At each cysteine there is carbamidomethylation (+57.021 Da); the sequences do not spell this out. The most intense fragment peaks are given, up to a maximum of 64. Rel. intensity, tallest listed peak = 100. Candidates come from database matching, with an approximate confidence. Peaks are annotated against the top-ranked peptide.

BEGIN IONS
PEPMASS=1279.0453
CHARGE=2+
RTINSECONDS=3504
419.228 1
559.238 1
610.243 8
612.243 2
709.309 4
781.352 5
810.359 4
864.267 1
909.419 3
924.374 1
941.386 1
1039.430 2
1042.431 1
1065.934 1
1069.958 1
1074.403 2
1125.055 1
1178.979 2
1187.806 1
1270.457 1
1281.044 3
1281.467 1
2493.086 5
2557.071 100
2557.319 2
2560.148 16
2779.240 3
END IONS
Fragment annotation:
* 610.243 = y5
* 709.309 = y6 +V
* 810.359 = y7 +T
* 909.419 = y8 +V
* 1178.979 = y21 2+
* 419.228 = b4
* 781.352 = b7 +M[+15.9949]SQ
* 941.386 = b8 +C
* 1042.431 = b9 +T
* 2557.071 = parent
Best candidate: SIFAM[+15.9949]SQCTPDSSGYVTVGCM[+15.9949]AR, 0.90
Calculated monoisotopic mass: 2556.0753 Da; Mass error: +0.3 ppm; Intensity explained: 75%; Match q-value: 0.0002; Source protein: Uncharacterized protein LOC113047280 isoform X1 (LOC113047280, A0A6P6JZJ7); Stretches of unproven order: S1-I2, F3-A4, M5-Q7, P10-Y15, G19-R23

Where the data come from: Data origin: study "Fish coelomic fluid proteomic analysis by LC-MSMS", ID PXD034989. enzyme=trypsin. Mass spectrometer used: timsTOF Pro.